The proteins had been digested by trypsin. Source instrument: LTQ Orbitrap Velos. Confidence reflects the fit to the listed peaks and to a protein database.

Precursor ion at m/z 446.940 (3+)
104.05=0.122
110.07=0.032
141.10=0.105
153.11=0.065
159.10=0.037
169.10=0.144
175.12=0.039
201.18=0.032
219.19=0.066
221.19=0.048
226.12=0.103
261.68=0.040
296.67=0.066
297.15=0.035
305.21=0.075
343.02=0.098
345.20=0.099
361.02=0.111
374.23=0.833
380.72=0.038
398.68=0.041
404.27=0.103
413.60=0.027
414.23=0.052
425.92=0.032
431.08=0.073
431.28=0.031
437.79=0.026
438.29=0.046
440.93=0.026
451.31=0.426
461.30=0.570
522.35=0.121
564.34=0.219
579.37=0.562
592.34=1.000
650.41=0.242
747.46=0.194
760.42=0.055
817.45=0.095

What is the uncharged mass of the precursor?
Evaluating 3 × (m/z − 1.00728) gives 1337.798 Da.

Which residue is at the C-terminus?
K, that is, lysine.

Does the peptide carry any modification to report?
Yes, list an iTRAQ 8-plex tag on the N-terminus and an iTRAQ 8-plex tag on K8.

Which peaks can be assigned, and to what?
451.31 (y1); 522.35 (y2); 261.68 (y2++); 579.37 (y3); 650.41 (y4); 747.46 (y5); 374.23 (y5++); 404.27 (b1); 461.30 (b2); 592.34 (b3); 760.42 (b5); 817.45 (b6); 564.34 (a3); 440.93 (prec-H2O+++); 141.10 (int. PA-CO); 169.10 (int. PA); 226.12 (int. PAG); 297.15 (int. PAGA); 104.05 (Imm-M); 305.21 (tag ion)

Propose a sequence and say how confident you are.
(itraq8)-VGMPAGAK(itraq8) 0.99

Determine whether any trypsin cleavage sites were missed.
No.

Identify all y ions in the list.
y1, y2, y3, y4 and y5.